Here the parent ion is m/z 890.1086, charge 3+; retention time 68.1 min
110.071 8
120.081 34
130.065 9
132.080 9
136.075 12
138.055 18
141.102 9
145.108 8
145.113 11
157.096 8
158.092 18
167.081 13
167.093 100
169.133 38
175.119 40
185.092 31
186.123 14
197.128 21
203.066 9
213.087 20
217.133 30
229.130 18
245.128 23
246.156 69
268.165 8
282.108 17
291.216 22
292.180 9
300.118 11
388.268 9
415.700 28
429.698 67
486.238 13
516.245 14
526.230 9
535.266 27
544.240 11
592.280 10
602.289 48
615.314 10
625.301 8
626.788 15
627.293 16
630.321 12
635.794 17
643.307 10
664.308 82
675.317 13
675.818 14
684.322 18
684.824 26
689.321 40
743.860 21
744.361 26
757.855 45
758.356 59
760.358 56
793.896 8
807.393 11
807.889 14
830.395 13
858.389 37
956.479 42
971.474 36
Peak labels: {"175.119": "y1", "246.156": "y2", "602.289": "y6", "689.321": "y7", "760.358": "y8", "956.479": "y10", "292.180": "b1", "535.266": "b3", "664.308": "b4", "858.389": "b5", "429.698": "b5²⁺", "971.474": "b6", "486.238": "b6²⁺", "592.280": "b8²⁺", "635.794": "b9²⁺", "684.322": "b10²⁺", "757.855": "b11²⁺", "807.393": "b12²⁺", "158.092": "y1-NH3", "229.130": "y2-NH3", "626.788": "b9-H2O²⁺", "675.317": "b10-H2O²⁺", "830.395": "a5", "157.096": "SP-CO internal", "167.081": "SP-H2O internal", "169.133": "VP-CO internal", "185.092": "SP internal", "197.128": "VP internal", "203.066": "DS internal", "213.087": "PD internal", "217.133": "PF-CO internal", "245.128": "PF internal", "268.165": "PVA internal", "282.108": "PDS-H2O internal", "300.118": "PDS internal", "544.240": "PDSPF internal", "643.307": "PDSPFV internal", "110.071": "immonium H", "120.081": "immonium F", "627.293": "b9-H2O²⁺+i", "675.818": "b10-H2O²⁺+i", "684.824": "b10²⁺+i", "758.356": "b11²⁺+i", "807.889": "b12²⁺+i"}
Leading candidate: (itraq4)-FNEEH(cam)IPDSPFVVPVASPSGDAR [0.90]
Modifications: an iTRAQ 4-plex tag on the N-terminus and carbamidomethylation on H5
Formula: C116[13C]3H178N31[15N]O38
Error: -0.4 ppm
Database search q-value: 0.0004
From protein: Filamin-A (FLNA, P21333)
Residues: 2311-2333
Protein's organism: Homo sapiens
Order not fixed by the main ion series: N2-E3, P7-D8, P14-V15, P18-D21

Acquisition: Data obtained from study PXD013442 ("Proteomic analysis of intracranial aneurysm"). This one is from Homo sapiens. Conditions of this sample: material: brain vessel tissue; groups in itraq mix: control and three intracranial aneurysm subgroups (pooled). Digestion was done with trypsin. Acquired on LTQ Orbitrap with HCD.